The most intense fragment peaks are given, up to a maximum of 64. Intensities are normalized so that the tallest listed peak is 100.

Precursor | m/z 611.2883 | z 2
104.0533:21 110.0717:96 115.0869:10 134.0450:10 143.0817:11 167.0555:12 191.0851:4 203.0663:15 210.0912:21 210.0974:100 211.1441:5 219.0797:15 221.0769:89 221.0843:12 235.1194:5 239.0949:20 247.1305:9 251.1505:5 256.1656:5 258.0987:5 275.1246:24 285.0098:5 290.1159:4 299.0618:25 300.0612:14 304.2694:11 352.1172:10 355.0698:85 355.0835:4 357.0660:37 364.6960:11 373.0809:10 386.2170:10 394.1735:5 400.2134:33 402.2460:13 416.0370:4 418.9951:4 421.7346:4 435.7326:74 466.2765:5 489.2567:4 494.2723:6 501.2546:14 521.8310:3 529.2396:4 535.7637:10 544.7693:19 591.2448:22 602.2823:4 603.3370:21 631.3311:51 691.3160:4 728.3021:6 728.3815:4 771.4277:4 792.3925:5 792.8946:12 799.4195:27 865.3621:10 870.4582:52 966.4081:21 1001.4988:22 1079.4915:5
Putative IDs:
1. AALTHHPAAMSN[Deamidated] - confident
Elemental formula: C51H80N16O17S; Calculated mass: 1220.5608 Da; Precursor error: +1.0 ppm; Intensity explained: 63%; Cleavages seen: 10 of 11; Precursor neutral mass: 1220.562 Da
Peaks accounted for:
104.0533 21 imm(M)
110.0717 96 imm(H)
115.0869 10 a2
134.0450 10 y1
143.0817 11 b2
167.0555 12 none
191.0851 4 internal MS-CO
203.0663 15 y2-H2O
210.0912 21 none
210.0974 100 none
211.1441 5 none
219.0797 15 internal MS
221.0769 89 y2
221.0843 12 none
235.1194 5 internal HP
239.0949 20 none
247.1305 9 internal HH-CO
251.1505 5 none
256.1656 5 b3
258.0987 5 none
275.1246 24 internal HH
285.0098 5 none
290.1159 4 internal AMS
299.0618 25 none
300.0612 14 none
304.2694 11 none
352.1172 10 y3
355.0698 85 none
355.0835 4 none
357.0660 37 none
364.6960 11 b7 2+
373.0809 10 none
386.2170 10 none
394.1735 5 none
400.2134 33 b8 2+
402.2460 13 none
416.0370 4 none
418.9951 4 none
421.7346 4 none
435.7326 74 b9 2+
466.2765 5 a5
489.2567 4 internal LTHH
494.2723 6 b5
501.2546 14 b10 2+
521.8310 3 none
529.2396 4 none
535.7637 10 b11-H2O 2+
544.7693 19 b11 2+
591.2448 22 y6
602.2823 4 prec-H2O 2+
603.3370 21 a6
631.3311 51 b6
691.3160 4 none
728.3021 6 y7
728.3815 4 b7
771.4277 4 a8
792.3925 5 none
792.8946 12 none
799.4195 27 b8
865.3621 10 y8
870.4582 52 b9
966.4081 21 y9
1001.4988 22 b10
1079.4915 5 y10

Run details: Taxon: Homo sapiens. Sample conditions: strain: U2OS; material: cells; extract: SUMO-modified peptides enriched; method: Q Exactive HF, fractionated; fraction: fraction 5. Note that fragmentation was by HCD.